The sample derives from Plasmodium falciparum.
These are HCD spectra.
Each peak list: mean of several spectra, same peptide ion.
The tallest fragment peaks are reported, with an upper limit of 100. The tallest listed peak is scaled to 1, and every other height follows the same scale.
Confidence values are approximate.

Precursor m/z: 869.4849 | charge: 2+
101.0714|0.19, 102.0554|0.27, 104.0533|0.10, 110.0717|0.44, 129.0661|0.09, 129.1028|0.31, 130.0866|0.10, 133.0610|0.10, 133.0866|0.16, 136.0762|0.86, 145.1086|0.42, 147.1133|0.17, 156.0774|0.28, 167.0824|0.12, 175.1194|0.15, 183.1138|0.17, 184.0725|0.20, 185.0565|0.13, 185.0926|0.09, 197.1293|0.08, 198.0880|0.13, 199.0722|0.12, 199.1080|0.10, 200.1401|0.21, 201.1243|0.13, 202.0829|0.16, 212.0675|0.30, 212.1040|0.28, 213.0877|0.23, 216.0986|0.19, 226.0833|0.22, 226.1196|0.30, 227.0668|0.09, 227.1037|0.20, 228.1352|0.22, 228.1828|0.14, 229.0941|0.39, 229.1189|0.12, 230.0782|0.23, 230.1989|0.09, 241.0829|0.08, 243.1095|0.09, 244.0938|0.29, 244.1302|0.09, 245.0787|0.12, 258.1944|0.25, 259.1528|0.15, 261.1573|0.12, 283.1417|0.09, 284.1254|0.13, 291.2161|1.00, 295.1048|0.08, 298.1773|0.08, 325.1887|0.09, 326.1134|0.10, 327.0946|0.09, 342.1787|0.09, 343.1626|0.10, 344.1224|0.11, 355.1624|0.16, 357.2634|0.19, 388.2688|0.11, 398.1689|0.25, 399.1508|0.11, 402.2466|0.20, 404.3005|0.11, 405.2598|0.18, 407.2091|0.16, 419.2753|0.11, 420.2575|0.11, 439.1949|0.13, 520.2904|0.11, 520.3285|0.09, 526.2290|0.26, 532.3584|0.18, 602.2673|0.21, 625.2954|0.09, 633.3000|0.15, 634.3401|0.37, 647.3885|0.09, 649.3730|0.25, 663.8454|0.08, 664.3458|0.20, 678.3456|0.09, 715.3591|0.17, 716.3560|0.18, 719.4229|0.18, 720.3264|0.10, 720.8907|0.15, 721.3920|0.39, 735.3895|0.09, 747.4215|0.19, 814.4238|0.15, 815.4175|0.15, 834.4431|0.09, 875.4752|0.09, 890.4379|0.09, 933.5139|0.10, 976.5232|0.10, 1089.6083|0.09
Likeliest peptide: [iTRAQ4plex]-LVYELTNNDIQK[iTRAQ4plex], confident
Explained intensity: 26%
Order not shown by the fragments: none
Peak identities: 291.22 y(1) +K[iTRAQ4plex] | 419.28 y(2) +Q | 532.36 y(3) +I | 647.39 y(4) +D | 875.48 y(6) +NN | 976.52 y(7) +T | 1089.61 y(8) +L | 258.19 b(1) +[iTRAQ4plex]-L | 357.26 b(2) +V | 520.33 b(3) +Y | 649.37 b(4) +E | 402.25 y(2)-NH3 | 230.20 a(1) | 343.16 internal NDI | 344.12 internal NND | 101.07 Q immonium | 102.06 E immonium | 136.08 Y immonium | 145.11 tag ion